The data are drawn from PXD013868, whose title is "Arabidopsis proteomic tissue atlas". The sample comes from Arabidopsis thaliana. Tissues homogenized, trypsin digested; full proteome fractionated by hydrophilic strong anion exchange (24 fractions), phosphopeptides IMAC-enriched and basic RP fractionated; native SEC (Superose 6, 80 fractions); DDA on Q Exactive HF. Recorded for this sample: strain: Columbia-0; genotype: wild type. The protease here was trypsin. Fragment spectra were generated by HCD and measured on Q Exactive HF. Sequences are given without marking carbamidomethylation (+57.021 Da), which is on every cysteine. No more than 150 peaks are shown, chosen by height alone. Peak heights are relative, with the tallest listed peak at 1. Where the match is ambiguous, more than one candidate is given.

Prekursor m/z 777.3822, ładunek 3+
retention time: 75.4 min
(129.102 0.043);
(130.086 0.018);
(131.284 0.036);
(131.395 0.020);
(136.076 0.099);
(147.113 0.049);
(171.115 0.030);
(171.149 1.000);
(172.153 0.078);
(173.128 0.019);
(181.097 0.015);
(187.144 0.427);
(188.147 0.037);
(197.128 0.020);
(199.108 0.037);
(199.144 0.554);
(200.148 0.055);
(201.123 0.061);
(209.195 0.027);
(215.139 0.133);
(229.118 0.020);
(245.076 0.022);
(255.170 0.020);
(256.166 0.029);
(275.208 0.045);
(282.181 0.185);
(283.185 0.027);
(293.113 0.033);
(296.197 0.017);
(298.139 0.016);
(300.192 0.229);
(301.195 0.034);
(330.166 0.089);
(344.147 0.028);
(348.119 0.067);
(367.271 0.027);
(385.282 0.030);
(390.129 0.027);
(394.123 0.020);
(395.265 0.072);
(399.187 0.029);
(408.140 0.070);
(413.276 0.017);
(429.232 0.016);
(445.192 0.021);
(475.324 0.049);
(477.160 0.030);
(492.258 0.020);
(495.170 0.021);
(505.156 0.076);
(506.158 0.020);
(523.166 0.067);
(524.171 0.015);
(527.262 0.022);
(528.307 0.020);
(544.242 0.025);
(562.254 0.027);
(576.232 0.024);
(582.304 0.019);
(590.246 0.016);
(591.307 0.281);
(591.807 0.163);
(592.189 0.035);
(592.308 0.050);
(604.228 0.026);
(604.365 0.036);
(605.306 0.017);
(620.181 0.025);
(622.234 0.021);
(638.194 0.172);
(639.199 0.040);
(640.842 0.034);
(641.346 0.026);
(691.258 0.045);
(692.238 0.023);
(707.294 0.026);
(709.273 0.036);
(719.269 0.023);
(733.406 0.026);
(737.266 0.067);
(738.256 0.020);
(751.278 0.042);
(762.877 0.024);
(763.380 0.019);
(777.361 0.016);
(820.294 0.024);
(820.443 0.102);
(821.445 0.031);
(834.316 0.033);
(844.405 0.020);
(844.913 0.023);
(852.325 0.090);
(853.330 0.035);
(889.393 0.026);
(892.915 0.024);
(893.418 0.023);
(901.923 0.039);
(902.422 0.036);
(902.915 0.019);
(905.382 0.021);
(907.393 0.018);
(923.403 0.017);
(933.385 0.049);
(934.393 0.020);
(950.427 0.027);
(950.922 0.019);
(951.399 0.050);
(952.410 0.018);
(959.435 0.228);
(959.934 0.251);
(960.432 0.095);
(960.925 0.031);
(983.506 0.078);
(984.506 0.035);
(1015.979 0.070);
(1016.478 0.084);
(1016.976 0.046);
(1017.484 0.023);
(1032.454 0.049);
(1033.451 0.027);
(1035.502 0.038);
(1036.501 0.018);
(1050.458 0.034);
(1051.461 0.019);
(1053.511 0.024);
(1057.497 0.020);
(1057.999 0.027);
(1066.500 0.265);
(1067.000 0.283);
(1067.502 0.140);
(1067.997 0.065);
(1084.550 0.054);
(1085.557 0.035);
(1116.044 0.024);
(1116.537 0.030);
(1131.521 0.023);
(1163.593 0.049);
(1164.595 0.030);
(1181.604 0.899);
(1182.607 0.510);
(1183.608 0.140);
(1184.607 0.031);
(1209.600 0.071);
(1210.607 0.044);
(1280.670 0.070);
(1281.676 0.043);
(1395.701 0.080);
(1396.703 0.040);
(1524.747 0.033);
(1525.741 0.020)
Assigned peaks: 147.113: y1 +K, 275.208: y2 +K, 475.324: y4 +SL, 604.365: y5 +E, 733.406: y6 +E, 820.443: y7 +S, 983.506: y8 +Y, 492.258: y8^2+, 1084.550: y9 +T, 1181.604: y10 +P, 591.307: y10^2+, 1280.670: y11 +V, 640.842: y11^2+, 1395.701: y12 +D, 1524.747: y13 +E, 762.877: y13^2+, 844.405: y14^2+ +Y, 901.923: y15^2+ +S[Formyl], 959.435: y16^2+ +D, 1015.979: y17^2+ +I, 1066.500: y18^2+ +T, 1116.044: y19^2+ +V, 199.144: b2 +VV, 300.192: b3 +T, 413.276: b4 +I, 528.307: b5 +D, 1050.458: b9, 129.102: y1-H2O, 130.086: y1-NH3, 1163.593: y10-H2O, 582.304: y10-H2O^2+, 892.915: y15-H2O^2+, 950.427: y16-H2O^2+, 1057.497: y18-H2O^2+, 282.181: b3-H2O, 395.265: b4-H2O, 1032.454: b9-H2O, 1131.521: b10-H2O, 171.149: a2, 385.282: a4, 173.128: internal VT-CO, 181.097: internal PT-H2O, 187.144: internal TI-CO, 197.128: internal VP, 199.108: internal PT, 201.123: internal VT, 215.139: internal TI, 229.118: internal ID, 245.076: internal ED, 293.113: internal YE, 330.166: internal TID, 344.147: internal IDS[Formyl], 390.129: internal S[Formyl]YE-H2O, 394.123: internal DS[Formyl]Y, 408.140: internal S[Formyl]YE, 429.232: internal VTID, 445.192: internal TIDS[Formyl], 523.166: internal DS[Formyl]YE, 136.076: immonium Y, 172.153: a2 iso1, 188.147: internal TI-CO iso1, 200.148: b2 iso1, 283.185: b3-H2O iso1, 301.195: b3 iso1, 524.171: internal DS[Formyl]YE iso1, 591.807: y10^2+ iso1, 592.308: y10^2+ iso2, 641.346: y11^2+ iso1, 763.380: y13^2+ iso1, 821.445: y7 iso1, 844.913: y14^2+ iso1, 893.418: y15-H2O^2+ iso1, 902.422: y15^2+ iso1, 950.922: y16-H2O^2+ iso1, 959.934: y16^2+ iso1, 960.432: y16^2+ iso2, 984.506: y8 iso1, 1016.478: y17^2+ iso1, 1016.976: y17^2+ iso2, 1017.484: y17^2+ iso3, 1033.451: b9-H2O iso1, 1051.461: b9 iso1, 1057.999: y18-H2O^2+ iso1, 1067.000: y18^2+ iso1, 1067.502: y18^2+ iso2, 1067.997: y18^2+ iso3, 1085.557: y9 iso1, 1116.537: y19^2+ iso1, 1164.595: y10-H2O iso1, 1182.607: y10 iso1, 1183.608: y10 iso2, 1184.607: y10 iso3, 1281.676: y11 iso1, 1396.703: y12 iso1, 1525.741: y13 iso1
Shortlist:
1. VVTIDS[Formyl]YEDVPTYSEESLKK (highly likely, 90%)
Calculated mass: 2329.1213 Da
Order not fixed by the main ion series: S17-L18